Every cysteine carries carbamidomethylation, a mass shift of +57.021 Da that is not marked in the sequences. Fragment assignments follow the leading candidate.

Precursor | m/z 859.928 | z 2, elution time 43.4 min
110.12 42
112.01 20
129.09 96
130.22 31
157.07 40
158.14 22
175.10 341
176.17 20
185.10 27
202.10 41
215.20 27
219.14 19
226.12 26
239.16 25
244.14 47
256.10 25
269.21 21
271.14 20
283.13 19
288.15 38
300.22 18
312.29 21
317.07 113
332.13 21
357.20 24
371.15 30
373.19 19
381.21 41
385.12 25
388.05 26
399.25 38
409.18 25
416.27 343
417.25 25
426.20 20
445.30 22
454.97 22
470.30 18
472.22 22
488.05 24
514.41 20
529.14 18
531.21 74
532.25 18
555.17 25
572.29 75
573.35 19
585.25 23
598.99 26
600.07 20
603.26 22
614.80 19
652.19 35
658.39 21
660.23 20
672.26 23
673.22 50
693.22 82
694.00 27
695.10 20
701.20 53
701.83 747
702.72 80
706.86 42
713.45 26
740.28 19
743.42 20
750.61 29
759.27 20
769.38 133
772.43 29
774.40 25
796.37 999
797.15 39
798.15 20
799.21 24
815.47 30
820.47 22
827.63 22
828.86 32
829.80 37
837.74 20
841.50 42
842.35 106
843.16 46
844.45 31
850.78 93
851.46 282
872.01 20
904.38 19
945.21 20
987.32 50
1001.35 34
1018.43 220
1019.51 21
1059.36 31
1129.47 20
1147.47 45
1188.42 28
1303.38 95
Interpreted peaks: 175.10 y1 +R; 288.15 y2 +L; 416.27 y3 +K; 531.21 y4 +D; 660.23 y5 +E; 774.40 y6 +N; 1018.43 y8 +PF; 1147.47 y9 +E; 701.83 y11++ +VR; 202.10 b2 +SN; 317.07 b3 +D; 572.29 b5 +VR; 701.20 b6 +E; 945.21 b8 +PF; 1059.36 b9 +N; 1188.42 b10 +E; 1303.38 b11 +D; 157.07 y1-H2O; 271.14 y2-NH3; 1001.35 y8-NH3; 185.10 b2-NH3; 555.17 b5-NH3; 388.05 a4; 673.22 a6; 693.22 y11-H2O++ or y11-NH3++; 850.78 prec-H2O++; 417.25 y3 13C; 532.25 y4 13C; 573.35 b5 13C; 1019.51 y8 13C
Proposed peptides: {"SNDVREPFNEDKLR": "99%"}
Modified residues: none

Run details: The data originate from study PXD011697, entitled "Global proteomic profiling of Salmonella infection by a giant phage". The sample is from Salmonella phage SPN3US. Conditions of this sample: material: cells; medium: M9CA medium with glucose. Proteins were digested with trypsin. Instrument: Orbitrap Fusion Lumos. The fragment scans are low resolution (about ±0.5 m/z).